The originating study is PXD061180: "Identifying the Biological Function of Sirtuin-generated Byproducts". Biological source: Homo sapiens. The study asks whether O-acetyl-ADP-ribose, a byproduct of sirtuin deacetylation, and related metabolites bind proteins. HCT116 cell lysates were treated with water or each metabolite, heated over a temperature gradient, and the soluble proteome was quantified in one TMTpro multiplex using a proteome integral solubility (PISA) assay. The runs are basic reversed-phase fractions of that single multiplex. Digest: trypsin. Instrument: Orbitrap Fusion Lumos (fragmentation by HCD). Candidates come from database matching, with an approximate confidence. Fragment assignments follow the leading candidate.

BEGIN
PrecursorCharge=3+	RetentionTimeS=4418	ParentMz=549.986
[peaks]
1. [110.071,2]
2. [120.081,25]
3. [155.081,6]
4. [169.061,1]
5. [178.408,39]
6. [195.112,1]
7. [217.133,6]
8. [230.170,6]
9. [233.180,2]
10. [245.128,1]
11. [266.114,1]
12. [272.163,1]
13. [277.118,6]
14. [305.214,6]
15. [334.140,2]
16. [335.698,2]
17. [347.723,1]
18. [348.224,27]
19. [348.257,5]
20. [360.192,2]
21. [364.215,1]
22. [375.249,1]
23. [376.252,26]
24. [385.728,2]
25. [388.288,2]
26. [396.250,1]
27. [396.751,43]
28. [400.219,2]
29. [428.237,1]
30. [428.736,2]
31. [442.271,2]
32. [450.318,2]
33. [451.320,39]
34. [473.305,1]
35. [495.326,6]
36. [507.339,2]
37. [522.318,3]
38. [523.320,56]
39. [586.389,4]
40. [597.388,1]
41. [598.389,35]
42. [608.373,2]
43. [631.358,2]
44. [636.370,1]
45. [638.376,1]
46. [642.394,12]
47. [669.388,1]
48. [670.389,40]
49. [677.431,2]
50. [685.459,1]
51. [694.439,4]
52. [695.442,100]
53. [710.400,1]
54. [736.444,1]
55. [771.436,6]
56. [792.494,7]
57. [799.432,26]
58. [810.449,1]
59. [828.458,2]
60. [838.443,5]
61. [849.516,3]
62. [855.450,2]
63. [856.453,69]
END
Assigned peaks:
m/z 451.320: y1 +K(tmtpro)
m/z 598.389: y2 +F
m/z 695.442: y3 +P
m/z 348.224: y3^2+
m/z 792.494: y4 +P
m/z 396.751: y4^2+
m/z 849.516: y5 +G
m/z 376.252: b1 +(tmtpro)-A
m/z 523.320: b2 +F
m/z 670.389: b3 +F
m/z 799.432: b4 +E
m/z 856.453: b5 +G
m/z 677.431: y3-18
m/z 838.443: b5-18
m/z 348.257: a1
m/z 495.326: a2
m/z 642.394: a3
m/z 771.436: a4
m/z 828.458: a5
m/z 155.081: GP internal
m/z 195.112: PP internal
m/z 217.133: PF-28 internal
m/z 245.128: PF internal
m/z 277.118: FE internal
m/z 334.140: FEG internal
m/z 120.081: Imm-F
m/z 305.214: whole tag
Sequence: (tmtpro)-AFFEGPPFK(tmtpro)
Match confidence: 99%
Other candidates: none close
Modifications: a TMTpro tag on the N-terminus and a TMTpro tag on K9
Formula: C69[13C]14H120N12[15N]4O18
Explained intensity: 85%
Species: Homo sapiens
Observed mass: 1646.936 Da